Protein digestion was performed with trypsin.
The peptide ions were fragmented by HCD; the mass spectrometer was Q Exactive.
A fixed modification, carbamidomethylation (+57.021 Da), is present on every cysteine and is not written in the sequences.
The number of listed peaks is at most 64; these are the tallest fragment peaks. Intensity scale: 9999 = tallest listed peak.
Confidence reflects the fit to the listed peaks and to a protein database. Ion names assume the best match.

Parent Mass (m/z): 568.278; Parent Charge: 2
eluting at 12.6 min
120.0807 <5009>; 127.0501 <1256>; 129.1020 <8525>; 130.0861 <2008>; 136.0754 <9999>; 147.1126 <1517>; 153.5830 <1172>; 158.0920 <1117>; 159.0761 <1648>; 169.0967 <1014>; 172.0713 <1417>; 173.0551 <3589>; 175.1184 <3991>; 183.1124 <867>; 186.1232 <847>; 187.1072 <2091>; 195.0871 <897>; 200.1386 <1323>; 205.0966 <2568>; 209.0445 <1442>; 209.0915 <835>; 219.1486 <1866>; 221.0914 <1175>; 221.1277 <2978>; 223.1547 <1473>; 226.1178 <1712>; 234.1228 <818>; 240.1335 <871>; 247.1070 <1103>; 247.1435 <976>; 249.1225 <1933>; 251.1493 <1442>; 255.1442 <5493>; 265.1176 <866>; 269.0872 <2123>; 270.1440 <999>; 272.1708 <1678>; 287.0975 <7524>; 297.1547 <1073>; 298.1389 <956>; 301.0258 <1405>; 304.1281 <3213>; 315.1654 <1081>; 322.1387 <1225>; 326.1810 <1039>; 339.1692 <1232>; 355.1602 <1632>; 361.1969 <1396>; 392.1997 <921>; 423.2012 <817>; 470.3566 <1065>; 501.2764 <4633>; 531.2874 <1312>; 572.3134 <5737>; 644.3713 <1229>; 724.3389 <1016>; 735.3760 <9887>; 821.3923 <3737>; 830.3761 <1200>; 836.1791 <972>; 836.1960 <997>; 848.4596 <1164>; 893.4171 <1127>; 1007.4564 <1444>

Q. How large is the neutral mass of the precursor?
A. (m/z − 1.00728) × 2 = 1134.541 Da.

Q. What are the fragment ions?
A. 136.0754 Imm-Y, 158.0920 y1-17, 169.0967 b2-17, 175.1184 y1, 186.1232 b2, 297.1547 b3-18, 298.1389 b3-17, 315.1654 b3, 361.1969 y2, 724.3389 y5, 821.3923 y6, 1007.4564 y8

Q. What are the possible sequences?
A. KGEPAYEWR (99%)